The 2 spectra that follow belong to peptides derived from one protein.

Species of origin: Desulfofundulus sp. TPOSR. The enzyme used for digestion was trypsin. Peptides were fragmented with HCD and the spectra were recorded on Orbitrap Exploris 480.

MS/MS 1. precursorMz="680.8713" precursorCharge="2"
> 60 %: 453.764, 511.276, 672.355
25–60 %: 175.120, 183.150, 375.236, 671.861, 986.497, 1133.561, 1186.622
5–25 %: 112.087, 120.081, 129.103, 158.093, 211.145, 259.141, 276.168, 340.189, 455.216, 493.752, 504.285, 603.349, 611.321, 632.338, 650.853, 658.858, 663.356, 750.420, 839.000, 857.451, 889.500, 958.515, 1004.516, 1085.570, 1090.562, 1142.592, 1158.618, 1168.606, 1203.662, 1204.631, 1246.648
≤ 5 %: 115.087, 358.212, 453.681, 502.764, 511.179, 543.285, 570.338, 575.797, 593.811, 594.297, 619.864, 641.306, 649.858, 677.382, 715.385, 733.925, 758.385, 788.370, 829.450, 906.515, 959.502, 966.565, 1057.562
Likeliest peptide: PLEDRFVEVTR
Estimated confidence: confident, 99%
Peaks accounted for:
mz,ion
175.120,y(1)
276.168,y(2)
375.236,y(3)
504.285,y(4)
603.349,y(5)
750.420,y(6)
906.515,y(7)
453.764,y(7) 2+
511.276,y(8) 2+
575.797,y(9) 2+
632.338,y(10) 2+
211.145,b(2)
340.189,b(3)
455.216,b(4)
611.321,b(5)
758.385,b(6)
857.451,b(7)
986.497,b(8)
493.752,b(8) 2+
1085.570,b(9)
543.285,b(9) 2+
1186.622,b(10)
593.811,b(10) 2+
158.093,y(1)-NH3
259.141,y(2)-NH3
358.212,y(3)-NH3
889.500,y(7)-NH3
1004.516,y(8)-NH3
502.764,y(8)-NH3 2+
1133.561,y(9)-NH3
1246.648,y(10)-NH3
594.297,b(5)-NH3
1168.606,b(10)-H2O
183.150,a(2)
1158.618,a(10)
671.861,precursor-H2O 2+
672.355,precursor-NH3 2+
112.087,imm(R-NH3)
120.081,imm(F)

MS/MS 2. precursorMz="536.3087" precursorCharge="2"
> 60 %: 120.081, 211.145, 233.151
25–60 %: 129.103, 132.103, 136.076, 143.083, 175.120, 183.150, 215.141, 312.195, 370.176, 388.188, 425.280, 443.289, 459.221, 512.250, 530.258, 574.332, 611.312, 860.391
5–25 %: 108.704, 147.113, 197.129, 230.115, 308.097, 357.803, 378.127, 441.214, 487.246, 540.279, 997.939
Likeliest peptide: AASSAAAVPLTL
Estimated confidence: confident, 99%
Peaks accounted for:
mz,ion
132.103,y(1)
233.151,y(2)
443.289,y(4)
143.083,b(2)
230.115,b(3)
388.188,b(5)
459.221,b(6)
530.258,b(7)
215.141,y(2)-H2O
425.280,y(4)-H2O
370.176,b(5)-H2O
441.214,b(6)-H2O
512.250,b(7)-H2O
611.312,b(8)-H2O
183.150,PL-CO internal
197.129,VP internal
211.145,PL internal
312.195,PLT internal

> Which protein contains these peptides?
Heterodisulfide reductase subunit A (SAMN02745219_00975, A0A1M6DMM5, Desulfofundulus thermosubterraneus).

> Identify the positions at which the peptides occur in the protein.
PLEDRFVEVTR (132-142), AASSAAAVPLTL (574-585).

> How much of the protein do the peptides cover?
23 of 669 residues covered (3%).